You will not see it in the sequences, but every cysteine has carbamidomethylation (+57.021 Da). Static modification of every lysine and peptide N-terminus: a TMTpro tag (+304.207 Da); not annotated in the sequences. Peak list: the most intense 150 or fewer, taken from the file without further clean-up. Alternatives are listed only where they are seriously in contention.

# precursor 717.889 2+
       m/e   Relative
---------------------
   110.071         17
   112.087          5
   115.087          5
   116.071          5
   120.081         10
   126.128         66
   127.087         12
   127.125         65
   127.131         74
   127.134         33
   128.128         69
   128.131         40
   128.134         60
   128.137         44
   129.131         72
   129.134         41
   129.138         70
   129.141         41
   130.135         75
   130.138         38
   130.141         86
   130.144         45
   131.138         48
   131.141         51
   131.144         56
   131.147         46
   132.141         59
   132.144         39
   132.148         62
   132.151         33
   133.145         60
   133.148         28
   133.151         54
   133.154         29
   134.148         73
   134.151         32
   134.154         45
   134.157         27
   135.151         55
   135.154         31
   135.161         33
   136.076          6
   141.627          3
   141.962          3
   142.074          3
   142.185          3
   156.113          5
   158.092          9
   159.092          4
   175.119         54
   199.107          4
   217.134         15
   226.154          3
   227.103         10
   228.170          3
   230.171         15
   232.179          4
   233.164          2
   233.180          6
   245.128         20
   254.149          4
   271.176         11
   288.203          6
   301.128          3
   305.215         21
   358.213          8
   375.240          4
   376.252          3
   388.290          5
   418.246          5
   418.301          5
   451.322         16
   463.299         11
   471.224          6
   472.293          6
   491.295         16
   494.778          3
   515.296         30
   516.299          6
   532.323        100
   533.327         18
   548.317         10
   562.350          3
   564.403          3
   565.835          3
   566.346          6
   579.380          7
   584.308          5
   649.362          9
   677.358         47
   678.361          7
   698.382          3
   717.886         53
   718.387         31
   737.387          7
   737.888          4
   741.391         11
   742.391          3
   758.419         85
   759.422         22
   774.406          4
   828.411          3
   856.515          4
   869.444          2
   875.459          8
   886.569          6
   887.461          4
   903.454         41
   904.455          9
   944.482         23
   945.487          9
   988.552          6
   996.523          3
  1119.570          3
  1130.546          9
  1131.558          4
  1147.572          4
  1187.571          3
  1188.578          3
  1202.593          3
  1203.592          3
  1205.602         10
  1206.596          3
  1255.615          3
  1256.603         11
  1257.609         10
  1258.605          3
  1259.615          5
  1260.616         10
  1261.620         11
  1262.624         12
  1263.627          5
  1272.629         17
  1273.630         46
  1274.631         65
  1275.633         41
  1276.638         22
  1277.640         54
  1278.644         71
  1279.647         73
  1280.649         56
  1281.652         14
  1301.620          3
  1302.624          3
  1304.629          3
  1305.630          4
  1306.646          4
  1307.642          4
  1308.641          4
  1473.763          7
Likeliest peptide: WGEPEPFLR
Estimated confidence: confident
Modified residues: only the fixed ones
Monoisotopic mass: 1433.7628 Da
From protein: DNA polymerase delta catalytic subunit (POLD1, P28340)
Neutral mass: 1433.763 Da
Order not fixed by the main ion series: P6-F7
Ion assignments: 112.087: imm. R-NH3 | 120.081: imm. F | 126.128: tag reporter | 127.125: tag reporter | 127.131: tag reporter | 127.134: tag reporter | 128.128: tag reporter | 128.131: tag reporter | 128.134: tag reporter | 128.137: tag reporter | 129.131: tag reporter | 129.134: tag reporter | 129.138: tag reporter | 129.141: tag reporter | 130.135: tag reporter | 130.138: tag reporter | 130.141: tag reporter | 130.144: tag reporter | 131.138: tag reporter | 131.141: tag reporter | 131.144: tag reporter | 131.147: tag reporter | 132.141: tag reporter | 132.144: tag reporter | 132.148: tag reporter | 132.151: tag reporter | 133.145: tag reporter | 133.148: tag reporter | 133.151: tag reporter | 133.154: tag reporter | 134.148: tag reporter | 134.151: tag reporter | 134.154: tag reporter | 134.157: tag reporter | 135.151: tag reporter | 135.154: tag reporter | 135.161: tag reporter | 158.092: y1-NH3+ | 159.092: imm. W | 175.119: y1+ | 199.107: int(EP-CO) | 217.134: int(PF-CO) | 227.103: int(EP) | 245.128: int(PF) | 271.176: y2-NH3+ | 288.203: y2+ | 305.215: whole tag | 358.213: int(PFL) | 418.246: y3-NH3+ | 463.299: a1+ | 471.224: int(PEPF) | 491.295: b1+ | 515.296: y4-NH3+ | 516.299: y4-NH3+ 13C | 532.323: y4+ | 533.327: y4+ 13C | 548.317: b2+ | 584.308: int(PEPFL) | 649.362: a3+ | 677.358: b3+ | 678.361: b3+ 13C | 717.886: prec++ | 718.387: prec++ 13C | 741.391: y6-NH3+ | 742.391: y6-NH3+ 13C | 758.419: y6+ | 759.422: y6+ 13C | 774.406: b4+ | 869.444: y7-H2O+ | 875.459: a5+ | 887.461: y7+ | 903.454: b5+ | 904.455: b5+ 13C | 944.482: y8+ | 945.487: y8+ 13C | 1147.572: b7+

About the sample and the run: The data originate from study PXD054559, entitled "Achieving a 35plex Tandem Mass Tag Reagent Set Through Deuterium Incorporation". Organism: Homo sapiens. Experimental condition: material: cells. The protease used was trypsin. Ions fragmented via HCD.